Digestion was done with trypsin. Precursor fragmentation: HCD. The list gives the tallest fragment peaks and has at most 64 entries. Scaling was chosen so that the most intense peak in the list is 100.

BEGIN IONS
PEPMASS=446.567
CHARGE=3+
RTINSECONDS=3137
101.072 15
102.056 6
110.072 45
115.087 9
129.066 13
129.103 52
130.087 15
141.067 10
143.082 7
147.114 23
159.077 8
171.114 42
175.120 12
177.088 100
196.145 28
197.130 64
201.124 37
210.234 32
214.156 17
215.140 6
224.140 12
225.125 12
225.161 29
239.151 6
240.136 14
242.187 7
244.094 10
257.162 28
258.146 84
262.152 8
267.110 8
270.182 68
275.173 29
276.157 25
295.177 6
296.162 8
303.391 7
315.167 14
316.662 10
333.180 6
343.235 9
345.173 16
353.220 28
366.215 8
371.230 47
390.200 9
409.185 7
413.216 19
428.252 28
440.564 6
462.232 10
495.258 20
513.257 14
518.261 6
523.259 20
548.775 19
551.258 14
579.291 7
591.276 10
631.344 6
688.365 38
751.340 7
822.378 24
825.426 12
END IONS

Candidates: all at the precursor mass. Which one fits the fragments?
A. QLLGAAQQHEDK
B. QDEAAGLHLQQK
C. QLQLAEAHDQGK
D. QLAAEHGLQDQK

The peptide is QLAAEHGLQDQK (D). Matched b and y ions by option: 2 for A, 4 for B, 2 for C and 9 for D.

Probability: 99%
Ion assignments: 258.15: y2-NH3+ | 129.10: y1-H2O+ | 110.07: immonium H | 688.37: y6+ | 275.17: y2+ | 257.16: y2-H2O+ | 147.11: y1+ | 495.26: b5-H2O+ | 523.26: b10-H2O++ | 413.22: y7++ | 548.78: y10++ | 214.16: a2+ | 345.17: b7-H2O++ | 101.07: a1+ | 130.09: y1-NH3+ | 825.43: y7+ | 224.14: b2-H2O+ | 225.13: b2-NH3+ | 316.66: b6-H2O++ | 390.20: y3+ | 366.22: b4-H2O+ | 296.16: b3-NH3+ | 409.19: int. AAEH | 631.34: y5+ | 295.18: b3-H2O+ | 102.06: immonium E | 518.26: y4+ | 440.56: precursor-H2O+++